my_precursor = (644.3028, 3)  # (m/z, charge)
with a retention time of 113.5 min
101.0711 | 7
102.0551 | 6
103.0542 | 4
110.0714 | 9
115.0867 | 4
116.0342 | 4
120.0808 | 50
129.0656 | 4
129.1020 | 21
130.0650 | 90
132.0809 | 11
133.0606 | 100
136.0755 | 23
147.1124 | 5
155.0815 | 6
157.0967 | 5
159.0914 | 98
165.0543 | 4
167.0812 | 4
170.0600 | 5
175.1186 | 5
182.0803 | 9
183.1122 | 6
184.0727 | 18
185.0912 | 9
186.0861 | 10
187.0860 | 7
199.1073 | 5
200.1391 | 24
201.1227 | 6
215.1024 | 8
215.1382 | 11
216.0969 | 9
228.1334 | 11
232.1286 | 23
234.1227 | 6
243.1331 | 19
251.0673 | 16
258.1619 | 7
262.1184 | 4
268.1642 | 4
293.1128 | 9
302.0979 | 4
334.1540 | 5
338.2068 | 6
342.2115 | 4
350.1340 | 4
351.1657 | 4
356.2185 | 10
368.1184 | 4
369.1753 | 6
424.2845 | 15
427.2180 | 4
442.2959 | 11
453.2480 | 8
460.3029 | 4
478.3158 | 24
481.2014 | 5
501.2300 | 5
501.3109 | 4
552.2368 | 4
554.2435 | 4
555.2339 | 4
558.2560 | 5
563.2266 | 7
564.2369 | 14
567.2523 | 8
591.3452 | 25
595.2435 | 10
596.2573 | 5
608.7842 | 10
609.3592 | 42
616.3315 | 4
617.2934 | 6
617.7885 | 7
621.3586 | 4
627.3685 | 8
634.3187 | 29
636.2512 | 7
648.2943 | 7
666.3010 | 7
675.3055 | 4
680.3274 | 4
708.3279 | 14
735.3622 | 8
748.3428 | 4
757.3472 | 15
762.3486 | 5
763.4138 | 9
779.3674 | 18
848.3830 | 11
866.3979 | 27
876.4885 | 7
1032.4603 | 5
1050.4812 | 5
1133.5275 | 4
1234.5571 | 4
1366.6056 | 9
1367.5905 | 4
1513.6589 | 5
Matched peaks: 133.0606 -> y1, 159.0914 -> W immonium, 120.0808 -> F immonium, 866.3979 -> b8, 200.1391 -> a2, 232.1286 -> y2, 779.3674 -> b7, 757.3472 -> b14^2+, 708.3279 -> b6, 228.1334 -> b2, 848.3830 -> b8-H2O, 595.2435 -> b5, 110.0714 -> H immonium, 567.2523 -> a5, 215.1024 -> y2-NH3, 648.2943 -> internal PSTTNF, 617.7885 -> b12-H2O^2+, 481.2014 -> internal LDDH, 501.2300 -> internal PSTTN, 1050.4812 -> b10, 116.0342 -> y1-NH3, 368.1184 -> internal DDH, 675.3055 -> b13-NH3^2+, 1234.5571 -> b12-H2O, 1133.5275 -> b11-H2O, 748.3428 -> b14-H2O^2+
First choice: NLDDHLASPSTTNFWVN
Posterior probability: 99%
Elemental formula: C85H123N23O29
Theoretical neutral mass: 1929.8857 Da
Backbone bonds with an ion: 9 of 16
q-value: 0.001
Species: Chlorella vulgaris
Observed mass: 1929.887 Da

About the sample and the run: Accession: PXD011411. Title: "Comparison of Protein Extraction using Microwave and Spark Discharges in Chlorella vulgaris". The origin of the sample is Chlorella vulgaris. Pellets bead-homogenised in TRIS/NaCl/TCEP buffer with CHAPS rinse; acetone precipitation, TCEP reduction, iodoacetamide alkylation, trypsin digestion, C18 stage-tip desalting; nano-LC reversed-phase C18 245 min gradient on Q Exactive, DDA Top10 HCD, label-free. The sample: material: whole cells; treatment: spark discharge; extract: pellet; time: directly processed. Protease for the digest: trypsin. The fragmentation method was HCD, and the measurements were made on Q Exactive.